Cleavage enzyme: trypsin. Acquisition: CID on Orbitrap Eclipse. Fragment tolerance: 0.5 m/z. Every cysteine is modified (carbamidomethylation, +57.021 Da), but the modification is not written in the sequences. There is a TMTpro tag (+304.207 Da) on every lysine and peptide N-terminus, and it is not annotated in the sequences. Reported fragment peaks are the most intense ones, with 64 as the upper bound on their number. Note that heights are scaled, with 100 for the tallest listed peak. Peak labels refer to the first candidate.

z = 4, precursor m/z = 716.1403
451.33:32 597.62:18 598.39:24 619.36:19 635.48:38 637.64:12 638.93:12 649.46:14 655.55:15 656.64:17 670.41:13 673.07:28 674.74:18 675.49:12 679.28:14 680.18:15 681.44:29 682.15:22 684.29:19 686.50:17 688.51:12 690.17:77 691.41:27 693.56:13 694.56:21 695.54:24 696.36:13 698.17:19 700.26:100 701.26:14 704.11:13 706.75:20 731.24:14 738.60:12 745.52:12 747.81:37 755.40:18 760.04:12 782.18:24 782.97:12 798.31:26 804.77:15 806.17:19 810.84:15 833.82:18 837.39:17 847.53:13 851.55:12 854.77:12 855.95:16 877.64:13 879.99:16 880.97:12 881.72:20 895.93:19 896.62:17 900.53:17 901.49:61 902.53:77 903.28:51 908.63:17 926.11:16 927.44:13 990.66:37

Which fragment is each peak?
y1	451.33
y2	598.39
y3	745.52
b5	903.28
b11 2+	926.11
b12 2+ or b6	990.66

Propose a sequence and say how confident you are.
LEQMPSKEDAIEHFM(+15.99)K
P(correct): 0.95

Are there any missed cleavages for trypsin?
After K7; 1 in total.

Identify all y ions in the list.
y1, y2 and y3.

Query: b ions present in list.
b5 and b11.